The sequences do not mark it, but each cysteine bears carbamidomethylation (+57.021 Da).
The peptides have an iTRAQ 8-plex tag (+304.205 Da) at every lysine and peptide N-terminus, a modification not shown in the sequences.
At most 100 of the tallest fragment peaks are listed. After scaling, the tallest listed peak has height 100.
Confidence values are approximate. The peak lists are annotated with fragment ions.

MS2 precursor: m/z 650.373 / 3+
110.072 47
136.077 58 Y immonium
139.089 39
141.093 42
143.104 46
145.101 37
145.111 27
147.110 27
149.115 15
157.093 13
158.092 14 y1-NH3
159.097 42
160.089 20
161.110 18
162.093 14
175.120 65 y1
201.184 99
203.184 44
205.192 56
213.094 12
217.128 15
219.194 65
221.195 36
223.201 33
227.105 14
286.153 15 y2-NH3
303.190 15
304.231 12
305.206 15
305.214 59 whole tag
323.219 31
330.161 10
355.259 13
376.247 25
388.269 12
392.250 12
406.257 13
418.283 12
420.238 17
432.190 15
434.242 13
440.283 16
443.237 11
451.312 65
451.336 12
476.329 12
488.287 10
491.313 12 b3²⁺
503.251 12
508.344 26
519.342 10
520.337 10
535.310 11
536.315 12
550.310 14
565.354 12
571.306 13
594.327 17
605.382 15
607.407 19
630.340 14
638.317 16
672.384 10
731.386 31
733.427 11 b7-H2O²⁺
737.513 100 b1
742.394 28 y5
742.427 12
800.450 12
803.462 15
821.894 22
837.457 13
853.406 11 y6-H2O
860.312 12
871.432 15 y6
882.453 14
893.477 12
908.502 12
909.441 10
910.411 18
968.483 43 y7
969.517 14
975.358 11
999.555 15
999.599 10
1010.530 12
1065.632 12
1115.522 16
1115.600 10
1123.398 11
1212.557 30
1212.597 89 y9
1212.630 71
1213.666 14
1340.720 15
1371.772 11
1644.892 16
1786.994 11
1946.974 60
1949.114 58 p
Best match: KPFPEYLYQR
Probability correct: 99%
PTMs: only the fixed ones
Molecular formula: C79[13C]14H141N21[15N]2O22
Explained intensity: 24%
Cleavages seen: 5 of 9
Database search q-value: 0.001
From protein: Amidohydrolase-related domain-containing protein (CRMP1, A0ABI7Y6J8)
Residues: 586-595
Protein's organism: Felis catus
Neutral mass: 1948.097 Da
Residues the ladder does not order: P2-F3, Y6-Q9

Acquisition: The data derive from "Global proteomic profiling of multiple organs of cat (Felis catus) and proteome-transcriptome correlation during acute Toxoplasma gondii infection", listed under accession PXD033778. This one is from Felis catus. Sample conditions: time: 7 days post-infection. Digested with trypsin. Tandem mass spectra were obtained on TripleTOF 5600.